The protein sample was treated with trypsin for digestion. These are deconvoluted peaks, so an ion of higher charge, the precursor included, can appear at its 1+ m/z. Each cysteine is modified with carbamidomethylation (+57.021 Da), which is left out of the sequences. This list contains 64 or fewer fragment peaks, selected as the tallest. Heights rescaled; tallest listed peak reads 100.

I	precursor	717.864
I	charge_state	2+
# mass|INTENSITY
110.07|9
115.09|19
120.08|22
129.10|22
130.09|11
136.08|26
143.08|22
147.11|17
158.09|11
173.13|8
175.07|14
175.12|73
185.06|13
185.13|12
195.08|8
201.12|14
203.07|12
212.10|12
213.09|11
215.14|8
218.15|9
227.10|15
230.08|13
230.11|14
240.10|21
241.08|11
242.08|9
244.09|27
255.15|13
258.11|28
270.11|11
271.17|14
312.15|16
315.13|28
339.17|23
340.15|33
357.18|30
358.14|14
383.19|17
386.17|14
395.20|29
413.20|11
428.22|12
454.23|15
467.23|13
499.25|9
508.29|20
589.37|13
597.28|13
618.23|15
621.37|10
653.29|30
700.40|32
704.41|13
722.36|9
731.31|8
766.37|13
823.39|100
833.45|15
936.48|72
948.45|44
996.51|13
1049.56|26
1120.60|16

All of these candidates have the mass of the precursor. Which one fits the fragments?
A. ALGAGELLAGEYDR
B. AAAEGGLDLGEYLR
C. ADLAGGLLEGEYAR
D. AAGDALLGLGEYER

The answer is AAGDALLGLGEYER, option D.

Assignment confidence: 99%
Fragment annotation: 115.09 -> a2 | 136.08 -> imm. Y | 143.08 -> b2 | 158.09 -> y1-17 | 175.12 -> y1 | 244.09 -> internal AGD | 315.13 -> b4 | 357.18 -> internal GDAL | 386.17 -> b5 | 467.23 -> y3 | 499.25 -> b6 | 653.29 -> y5 | 766.37 -> y6 | 823.39 -> y7 | 936.48 -> y8 | 1049.56 -> y9 | 1120.60 -> y10